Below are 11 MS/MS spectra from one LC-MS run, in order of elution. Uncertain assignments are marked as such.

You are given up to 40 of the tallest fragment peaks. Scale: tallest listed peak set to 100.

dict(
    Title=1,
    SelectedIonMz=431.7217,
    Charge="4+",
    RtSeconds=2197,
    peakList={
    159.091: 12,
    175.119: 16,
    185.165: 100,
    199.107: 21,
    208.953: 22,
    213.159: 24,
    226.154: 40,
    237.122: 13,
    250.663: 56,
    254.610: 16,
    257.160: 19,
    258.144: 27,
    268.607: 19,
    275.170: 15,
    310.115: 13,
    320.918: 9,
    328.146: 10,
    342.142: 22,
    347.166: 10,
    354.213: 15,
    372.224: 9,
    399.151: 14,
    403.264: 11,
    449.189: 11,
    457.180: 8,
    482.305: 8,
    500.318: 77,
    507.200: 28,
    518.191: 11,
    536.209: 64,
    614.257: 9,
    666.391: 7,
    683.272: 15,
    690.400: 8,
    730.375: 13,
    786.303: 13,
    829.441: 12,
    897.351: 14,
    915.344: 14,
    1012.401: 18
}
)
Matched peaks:
- 275.17: y2 +QK
- 403.26: y3 +K
- 500.32: y4 +P
- 250.66: y4++
- 730.38: y6 +DD
- 829.44: y7 +V
- 213.16: b2 +VI
- 257.16: y2-H2O
- 258.14: y2-NH3
- 482.31: y4-H2O
- 185.17: a2
- 310.12: internal GDH
- 354.21: internal PKQ
- 399.15: internal PEGD
- 457.18: internal GDHF
- 536.21: internal PEGDH
- 683.27: internal PEGDHF
Possible peptides:
* VIPEGDHFVDDPKQK (probable, 90%)
Calculated mass: 1722.8577 Da; Intensity explained: 58%; Observed mass: 1722.858 Da; Peptide ends: one end was not made by the enzyme

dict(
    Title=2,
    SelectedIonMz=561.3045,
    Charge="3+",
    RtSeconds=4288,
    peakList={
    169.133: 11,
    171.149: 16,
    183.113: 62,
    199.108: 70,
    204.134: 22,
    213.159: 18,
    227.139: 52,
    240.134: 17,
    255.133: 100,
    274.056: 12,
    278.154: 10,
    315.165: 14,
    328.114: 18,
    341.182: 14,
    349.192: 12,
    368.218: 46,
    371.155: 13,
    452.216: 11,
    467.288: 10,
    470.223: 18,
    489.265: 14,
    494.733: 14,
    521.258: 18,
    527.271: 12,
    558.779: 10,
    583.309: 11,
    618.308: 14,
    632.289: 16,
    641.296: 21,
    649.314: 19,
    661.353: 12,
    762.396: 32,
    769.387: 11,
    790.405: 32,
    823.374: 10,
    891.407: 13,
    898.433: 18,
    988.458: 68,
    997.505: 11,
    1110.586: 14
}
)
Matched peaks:
- 204.13: y2 +GK
- 489.27: y5 +GVE
- 618.31: y6 +E
- 891.41: y9 +GTD
- 988.46: y10 +P
- 494.73: y10++
- 558.78: y11++ +K
- 255.13: b2 +[Delta:H(2)C(2)]-ID
- 368.22: b3 +L
- 467.29: b4 +V
- 315.17: y3-H2O
- 227.14: a2
- 213.16: internal LV
- 371.16: internal PGTD
Possible peptides:
* [Delta:H(2)C(2)]-IDLVVKPGTDEGVEGK (probable, 85%)
Calculated mass: 1680.8934 Da; Intensity explained: 44%; Observed mass: 1680.892 Da

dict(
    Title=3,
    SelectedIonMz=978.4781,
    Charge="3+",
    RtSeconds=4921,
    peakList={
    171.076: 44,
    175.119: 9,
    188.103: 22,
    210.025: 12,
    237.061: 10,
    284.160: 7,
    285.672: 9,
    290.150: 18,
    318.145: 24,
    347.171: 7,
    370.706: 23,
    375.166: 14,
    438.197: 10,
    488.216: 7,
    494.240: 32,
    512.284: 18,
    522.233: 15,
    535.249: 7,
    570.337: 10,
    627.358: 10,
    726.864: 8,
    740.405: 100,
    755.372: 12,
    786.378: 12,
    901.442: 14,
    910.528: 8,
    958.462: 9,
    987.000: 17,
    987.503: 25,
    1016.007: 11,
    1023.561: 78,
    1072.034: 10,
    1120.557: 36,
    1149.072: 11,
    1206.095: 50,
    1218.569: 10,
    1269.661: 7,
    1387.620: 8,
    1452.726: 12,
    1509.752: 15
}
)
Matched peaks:
- 987.00: b16++
- 1072.03: b18++ +GL
- 987.50: b16++ 13C
Possible peptides:
* QDRDDYVKIWLDQVTPGLEHN[Deamidated]FNK isolated at M+2 (unlikely, 10%)
* QDRDDYVKIWLDQVTPGLEHNFN[Deamidated]K isolated at M+2 (unlikely, 10%)
* QDRDDYVKIWLDQ[Deamidated]VTPGLEHNFNK isolated at M+2 (unlikely, 10%)
* QDRDDYVKIWLDQVTPGLEHNFNK isolated at M+3 (unlikely, 5%)
Observed mass: 2932.412 Da (M+2 peak)

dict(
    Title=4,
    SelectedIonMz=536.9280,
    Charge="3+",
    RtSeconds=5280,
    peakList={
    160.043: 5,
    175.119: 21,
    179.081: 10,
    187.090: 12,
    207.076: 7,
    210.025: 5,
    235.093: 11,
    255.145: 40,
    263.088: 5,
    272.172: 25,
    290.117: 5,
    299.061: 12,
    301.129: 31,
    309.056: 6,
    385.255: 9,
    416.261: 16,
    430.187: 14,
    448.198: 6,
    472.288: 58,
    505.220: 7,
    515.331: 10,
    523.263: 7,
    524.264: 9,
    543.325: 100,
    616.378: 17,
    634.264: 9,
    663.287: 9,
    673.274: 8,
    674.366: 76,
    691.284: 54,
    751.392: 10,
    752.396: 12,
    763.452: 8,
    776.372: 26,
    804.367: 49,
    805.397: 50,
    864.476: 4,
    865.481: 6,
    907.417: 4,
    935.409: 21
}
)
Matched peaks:
- 175.12: y1 +R
- 272.17: y2 +P
- 385.26: y3 +I
- 472.29: y4 +S
- 543.33: y5 +A
- 674.37: y6 +M
- 301.13: b2 +HY
- 448.20: b3 +F
- 505.22: b4 +G
- 634.26: b5 +E
- 691.28: b6 +G
- 804.37: b7 +I
- 935.41: b8 +M
- 255.15: y2-NH3
- 430.19: b3-H2O
- 673.27: b6-H2O
- 663.29: a6
- 776.37: a7
- 907.42: a8
- 235.09: internal MM-CO
- 263.09: internal MM
- 290.12: internal MAS
Possible peptides:
* HYFGEGIMMASIPR (likely, 75%)
Observed mass: 1607.762 Da

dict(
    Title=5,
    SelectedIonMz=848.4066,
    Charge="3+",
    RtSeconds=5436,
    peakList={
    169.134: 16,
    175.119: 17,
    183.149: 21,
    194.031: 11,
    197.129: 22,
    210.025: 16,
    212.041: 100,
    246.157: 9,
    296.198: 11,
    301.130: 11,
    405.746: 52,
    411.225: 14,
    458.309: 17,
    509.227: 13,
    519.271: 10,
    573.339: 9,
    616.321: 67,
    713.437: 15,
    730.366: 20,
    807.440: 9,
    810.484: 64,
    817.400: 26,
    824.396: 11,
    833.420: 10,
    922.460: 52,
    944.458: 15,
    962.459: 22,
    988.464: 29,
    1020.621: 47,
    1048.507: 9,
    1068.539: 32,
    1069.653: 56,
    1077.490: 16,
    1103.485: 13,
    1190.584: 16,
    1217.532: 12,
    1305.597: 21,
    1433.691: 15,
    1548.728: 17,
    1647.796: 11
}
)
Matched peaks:
- 175.12: y1 +R
- 246.16: y2 +A
- 519.27: y4 +LC[Carbamidomethyl]
- 616.32: y5 +P
- 730.37: y6 +N
- 817.40: y7 +S
- 988.46: y9 +GN
- 1103.49: y10 +N[Deamidated]
- 1217.53: y11 +N
- 807.44: b8
- 1048.51: b11-H2O
Possible peptides:
* ISGAEIHVGDSLFNN[Deamidated]GNSNPLC[Carbamidomethyl]AR (probable, 90%)
Calculated mass: 2542.1870 Da; Intensity explained: 23%; Observed mass: 2542.198 Da

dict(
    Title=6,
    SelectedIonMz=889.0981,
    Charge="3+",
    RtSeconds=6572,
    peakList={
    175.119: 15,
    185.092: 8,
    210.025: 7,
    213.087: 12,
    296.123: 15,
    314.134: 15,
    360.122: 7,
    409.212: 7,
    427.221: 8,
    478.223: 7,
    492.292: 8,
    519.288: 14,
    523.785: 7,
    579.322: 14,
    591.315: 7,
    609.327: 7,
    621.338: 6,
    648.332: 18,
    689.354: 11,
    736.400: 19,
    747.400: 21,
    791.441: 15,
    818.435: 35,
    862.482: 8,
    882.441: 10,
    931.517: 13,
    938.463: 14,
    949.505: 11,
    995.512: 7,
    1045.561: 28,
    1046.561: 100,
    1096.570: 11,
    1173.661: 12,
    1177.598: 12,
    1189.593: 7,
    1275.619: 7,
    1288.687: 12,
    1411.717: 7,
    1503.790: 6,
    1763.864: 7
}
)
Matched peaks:
- 175.12: y1 +R
- 492.29: y4 +FVA
- 621.34: y5 +E
- 791.44: y7 +GI
- 862.48: y8 +A
- 949.51: y9 +S
- 1046.56: y10 +P
- 523.79: y10++
- 1177.60: y11 +M
- 1411.72: y13 +SF
- 1275.62: y23++
- 579.32: b6
- 185.09: internal PS
- 213.09: internal PD
- 296.12: internal TPD-H2O
- 314.13: internal TPD
- 360.12: internal PDM[Oxidation]
- 427.22: internal ITPD
Possible peptides:
* GGLHITPDM[Oxidation]SEVSFMPSAGIEFVAR isolated at M+1 (probable, 85%)
Calculated mass: 2663.2724 Da; Intensity explained: 49%; Observed mass: 2664.272 Da (M+1 peak)

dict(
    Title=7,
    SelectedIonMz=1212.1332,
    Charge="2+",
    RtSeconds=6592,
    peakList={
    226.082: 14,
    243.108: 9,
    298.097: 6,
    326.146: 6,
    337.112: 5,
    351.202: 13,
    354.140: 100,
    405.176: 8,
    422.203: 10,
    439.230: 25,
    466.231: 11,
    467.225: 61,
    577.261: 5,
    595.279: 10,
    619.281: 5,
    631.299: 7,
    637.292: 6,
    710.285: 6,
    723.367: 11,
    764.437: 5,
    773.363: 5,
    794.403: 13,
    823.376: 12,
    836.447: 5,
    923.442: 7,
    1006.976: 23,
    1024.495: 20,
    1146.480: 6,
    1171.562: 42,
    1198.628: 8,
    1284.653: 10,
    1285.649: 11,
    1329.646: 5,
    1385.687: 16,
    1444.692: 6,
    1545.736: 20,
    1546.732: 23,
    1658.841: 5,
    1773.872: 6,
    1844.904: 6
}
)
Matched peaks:
- 631.30: y5
- 1198.63: y10
- 1444.69: y12 +MD
- 1545.74: y13 +T
- 1658.84: y14 +L
- 1773.87: y15 +D
- 1844.90: y16 +A
- 764.44: b7
- 1546.73: y13 13C
Possible peptides:
* IILTHADLTMDIQNVITHSMR isolated at M+1 (probable, 90%)
Calculated mass: 2421.2508 Da; Intensity explained: 15%; Observed mass: 2422.252 Da (M+1 peak)

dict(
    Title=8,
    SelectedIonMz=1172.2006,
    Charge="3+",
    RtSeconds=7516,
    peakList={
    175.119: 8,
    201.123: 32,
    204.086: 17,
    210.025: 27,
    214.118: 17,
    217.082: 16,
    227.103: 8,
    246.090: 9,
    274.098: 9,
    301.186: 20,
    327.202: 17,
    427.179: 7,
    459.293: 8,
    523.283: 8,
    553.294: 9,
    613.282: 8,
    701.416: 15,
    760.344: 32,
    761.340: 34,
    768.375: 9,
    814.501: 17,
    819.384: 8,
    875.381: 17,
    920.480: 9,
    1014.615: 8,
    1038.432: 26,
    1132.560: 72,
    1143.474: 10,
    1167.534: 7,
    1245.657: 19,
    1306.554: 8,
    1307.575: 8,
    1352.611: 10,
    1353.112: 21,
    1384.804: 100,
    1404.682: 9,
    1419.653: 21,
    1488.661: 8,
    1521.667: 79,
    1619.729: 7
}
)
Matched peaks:
- 175.12: y1 +R
- 613.28: y5
- 760.34: y6 +F
- 875.38: y7 +D
- 1038.43: y8 +Y
- 1521.67: y12
- 761.34: y12++
- 217.08: b2 +SE
- 274.10: b3 +G
- 768.38: b7
- 1143.47: b10 +EDM
- 1306.55: b11 +Y
- 1419.65: b12 +L
- 1619.73: b14 +SL
- 1488.66: b13-H2O
Possible peptides:
* SEGLMLHEDMYLSLMELPEEKYDFGMYSR isolated at M+1 (probable, 90%)
Calculated mass: 3512.5648 Da; Intensity explained: 38%; Observed mass: 3513.580 Da (M+1 peak)

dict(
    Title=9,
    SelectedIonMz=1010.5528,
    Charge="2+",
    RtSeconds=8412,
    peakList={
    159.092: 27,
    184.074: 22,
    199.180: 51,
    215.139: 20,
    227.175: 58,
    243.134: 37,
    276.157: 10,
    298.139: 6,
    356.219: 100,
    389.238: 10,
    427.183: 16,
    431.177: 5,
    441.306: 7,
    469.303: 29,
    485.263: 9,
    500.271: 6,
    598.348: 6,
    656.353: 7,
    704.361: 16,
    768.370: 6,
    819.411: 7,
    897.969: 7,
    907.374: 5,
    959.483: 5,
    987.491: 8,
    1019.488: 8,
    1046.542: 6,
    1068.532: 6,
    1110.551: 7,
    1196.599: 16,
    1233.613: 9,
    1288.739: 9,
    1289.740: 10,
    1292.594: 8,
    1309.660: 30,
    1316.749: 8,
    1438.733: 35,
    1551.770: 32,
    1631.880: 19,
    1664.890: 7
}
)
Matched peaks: none
Possible peptides: no peptide assigned
Observed mass: 2019.091 Da

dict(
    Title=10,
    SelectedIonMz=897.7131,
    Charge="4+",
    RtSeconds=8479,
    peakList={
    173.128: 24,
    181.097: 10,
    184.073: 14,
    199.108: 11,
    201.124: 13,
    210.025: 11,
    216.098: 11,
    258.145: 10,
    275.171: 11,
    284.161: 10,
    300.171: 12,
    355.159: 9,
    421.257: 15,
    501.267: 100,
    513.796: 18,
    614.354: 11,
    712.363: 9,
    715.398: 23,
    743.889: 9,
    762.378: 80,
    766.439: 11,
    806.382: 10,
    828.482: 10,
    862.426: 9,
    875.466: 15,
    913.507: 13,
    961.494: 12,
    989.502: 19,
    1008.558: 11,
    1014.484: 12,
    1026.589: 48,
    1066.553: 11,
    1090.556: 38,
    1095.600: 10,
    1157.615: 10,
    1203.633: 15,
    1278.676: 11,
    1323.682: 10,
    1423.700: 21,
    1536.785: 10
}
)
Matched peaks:
- 275.17: y2 +QK
- 501.27: y4 +PE
- 614.35: y5 +I
- 715.40: y6 +T
- 828.48: y7 +I
- 1026.59: y9 +PT
- 513.80: y9++
- 201.12: b2 +SI
- 1066.55: b10
- 1423.70: b13 +LDE
- 712.36: b13++
- 1536.79: b14 +I
- 258.15: y2-NH3
- 284.16: b3-H2O
- 173.13: a2
- 181.10: internal PT-H2O
- 199.11: internal PT
- 216.10: internal SQ
- 355.16: internal PEQ
Possible peptides:
* SITIGEHTINLDEIASQISNFEM[Oxidation]PTITIPEQK isolated at M+2 (probable, 85%)
* SITIGEHTINLDEIASQISN[Deamidated]FEM[Oxidation]PTITIPEQK isolated at M+1 (unlikely, 5%)
Calculated mass: 3584.7920 Da; Intensity explained: 52%; Observed mass: 3586.823 Da (M+2 peak)

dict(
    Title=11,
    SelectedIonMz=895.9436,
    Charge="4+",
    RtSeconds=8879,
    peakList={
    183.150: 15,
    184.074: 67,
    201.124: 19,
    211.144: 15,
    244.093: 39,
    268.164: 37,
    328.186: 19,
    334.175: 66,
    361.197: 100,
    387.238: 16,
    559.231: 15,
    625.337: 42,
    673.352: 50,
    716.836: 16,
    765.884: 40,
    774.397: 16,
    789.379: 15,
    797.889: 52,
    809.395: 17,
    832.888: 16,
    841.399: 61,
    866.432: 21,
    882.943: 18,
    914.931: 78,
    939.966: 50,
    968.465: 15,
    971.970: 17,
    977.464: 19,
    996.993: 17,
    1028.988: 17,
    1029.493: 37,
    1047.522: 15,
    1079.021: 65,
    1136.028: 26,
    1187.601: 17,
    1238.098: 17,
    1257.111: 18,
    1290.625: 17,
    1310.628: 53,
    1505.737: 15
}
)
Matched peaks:
- 625.34: y5
- 797.89: y14++
- 841.40: y15++ +S
- 914.93: y16++ +F
- 1028.99: y18++ +DI
- 334.18: b3 +YGI
- 968.47: b9
- 1310.63: b12 +VNE
- 361.20: y6-NH3++
- 765.88: y14-CH4SO++
- 789.38: y14-NH3++
- 809.40: y15-CH4SO++
- 832.89: y15-NH3++
- 996.99: y18-CH4SO++
- 1505.74: b14-NH3
- 201.12: internal LS
- 244.09: internal NE
- 328.19: internal IVD
- 1029.49: y18++ 13C
Possible peptides:
* YGILSFASEVNEIVDIFSPSSHSDM[Oxidation]VLHNLNK isolated at M+2 (likely, 75%)
* YGILSFASEVN[Deamidated]EIVDIFSPSSHSDM[Oxidation]VLHNLNK isolated at M+1 (unlikely, 5%)
Observed mass: 3579.745 Da (M+2 peak)

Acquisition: Biological source: Salmo salar. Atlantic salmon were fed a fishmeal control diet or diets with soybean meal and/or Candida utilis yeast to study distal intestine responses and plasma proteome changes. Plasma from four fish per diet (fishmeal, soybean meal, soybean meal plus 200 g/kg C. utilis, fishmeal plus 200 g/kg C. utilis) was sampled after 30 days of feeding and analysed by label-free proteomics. Recorded for this sample: material: blood plasma. The proteins underwent trypsin digestion. Acquisition instrument: Q Exactive.